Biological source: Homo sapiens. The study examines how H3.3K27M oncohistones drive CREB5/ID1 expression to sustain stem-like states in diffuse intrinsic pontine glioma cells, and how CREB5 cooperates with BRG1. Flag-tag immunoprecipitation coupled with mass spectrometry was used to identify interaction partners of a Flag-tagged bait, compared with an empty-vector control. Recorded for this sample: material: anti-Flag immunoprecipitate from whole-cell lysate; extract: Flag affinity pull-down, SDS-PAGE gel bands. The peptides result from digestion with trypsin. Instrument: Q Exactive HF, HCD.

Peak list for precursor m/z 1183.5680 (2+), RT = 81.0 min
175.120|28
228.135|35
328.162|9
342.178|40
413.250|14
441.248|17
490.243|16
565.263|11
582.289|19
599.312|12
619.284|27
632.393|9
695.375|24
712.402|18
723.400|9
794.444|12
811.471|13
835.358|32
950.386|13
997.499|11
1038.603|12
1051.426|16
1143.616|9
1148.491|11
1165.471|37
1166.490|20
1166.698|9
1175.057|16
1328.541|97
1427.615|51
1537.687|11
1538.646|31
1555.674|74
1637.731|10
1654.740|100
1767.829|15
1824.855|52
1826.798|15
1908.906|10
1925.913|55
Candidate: LNNVTGIVQVYNTDTDEWER
P(correct): 0.99
PTMs: none
Calculated mass: 2365.1186 Da
Species: Homo sapiens
Precursor neutral mass: 2365.121 Da
Fragment assignments: 175.12 -> y_1+ +R, 490.24 -> y_3+ +WE, 619.28 -> y_4+ +E, 835.36 -> y_6+ +TD, 950.39 -> y_7+ +D, 1051.43 -> y_8+ +T, 1165.47 -> y_9+ +N, 1328.54 -> y_10+ +Y, 1427.62 -> y_11+ +V, 1555.67 -> y_12+ +Q, 1654.74 -> y_13+ +V, 1767.83 -> y_14+ +I, 1824.86 -> y_15+ +G, 1925.91 -> y_16+ +T, 228.14 -> b_2+ +LN, 342.18 -> b_3+ +N, 441.25 -> b_4+ +V, 599.31 -> b_6+ +TG, 712.40 -> b_7+ +I, 811.47 -> b_8+ +V, 1038.60 -> b_10+ +QV, 1538.65 -> y_12-NH3+, 1637.73 -> y_13-NH3+, 582.29 -> b_6-NH3+, 695.38 -> b_7-NH3+, 794.44 -> b_8-NH3+, 413.25 -> a_4+, 1175.06 -> precursor-NH3++, 328.16 -> internal-NNV